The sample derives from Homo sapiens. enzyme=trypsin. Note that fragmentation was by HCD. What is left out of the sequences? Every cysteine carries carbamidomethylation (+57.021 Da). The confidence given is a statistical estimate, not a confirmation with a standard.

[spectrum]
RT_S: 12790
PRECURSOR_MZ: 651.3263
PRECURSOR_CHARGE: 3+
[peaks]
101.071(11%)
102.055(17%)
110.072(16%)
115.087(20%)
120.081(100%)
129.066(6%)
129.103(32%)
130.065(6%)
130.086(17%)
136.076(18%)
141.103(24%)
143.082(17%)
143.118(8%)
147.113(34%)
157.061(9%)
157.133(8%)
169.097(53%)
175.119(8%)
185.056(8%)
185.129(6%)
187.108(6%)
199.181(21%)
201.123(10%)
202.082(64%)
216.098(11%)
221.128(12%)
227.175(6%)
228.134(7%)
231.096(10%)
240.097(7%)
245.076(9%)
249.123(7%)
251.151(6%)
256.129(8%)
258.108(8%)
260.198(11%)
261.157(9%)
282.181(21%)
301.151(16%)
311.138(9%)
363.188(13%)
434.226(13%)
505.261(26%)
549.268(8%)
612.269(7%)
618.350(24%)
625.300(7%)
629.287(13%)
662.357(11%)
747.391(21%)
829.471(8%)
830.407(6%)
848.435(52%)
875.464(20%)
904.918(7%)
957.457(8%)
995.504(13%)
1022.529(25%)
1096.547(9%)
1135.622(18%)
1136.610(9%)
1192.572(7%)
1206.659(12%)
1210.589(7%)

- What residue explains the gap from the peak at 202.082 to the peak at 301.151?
  Delta = 99.069; match: valine (V) (residue mass 99.068).

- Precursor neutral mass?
  A neutral mass of 1950.957 Da follows from (m/z − 1.00728) × 3.

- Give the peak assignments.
  imm(Q) = 101.071 | imm(E) = 102.055 | AA-CO internal = 115.087 | imm(F) = 120.081 | y_1-H2O = 129.103 | y_1-NH3 = 130.086 | AA internal = 143.082 | y_1 = 147.113 | AL-CO internal = 157.133 | b_2-NH3 = 185.056 | AL internal = 185.129 | b_2 = 202.082 | NT internal = 216.098 | TF-CO internal = 221.128 | LN internal = 228.134 | TE internal = 231.096 | EQ-H2O internal = 240.097 | TF internal = 249.123 | EQ internal = 258.108 | b_3 = 301.151 | y_3 = 363.188 | y_4 = 434.226 | y_5 = 505.261 | b_6-NH3 = 612.269 | y_6 = 618.350 | b_6 = 629.287 | y_7 = 747.391 | y_8 = 848.435 | b_9 = 957.457 | y_9 = 995.504 | y_10 = 1096.547 | y_11-H2O = 1192.572 | y_11 = 1210.589

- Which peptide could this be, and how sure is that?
  SNVEQALNTFTEIAASEK (0.99)

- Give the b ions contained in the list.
  b2, b3, b6 and b9.

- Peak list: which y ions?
  y1, y3, y4, y5, y6, y7, y8, y9, y10 and y11.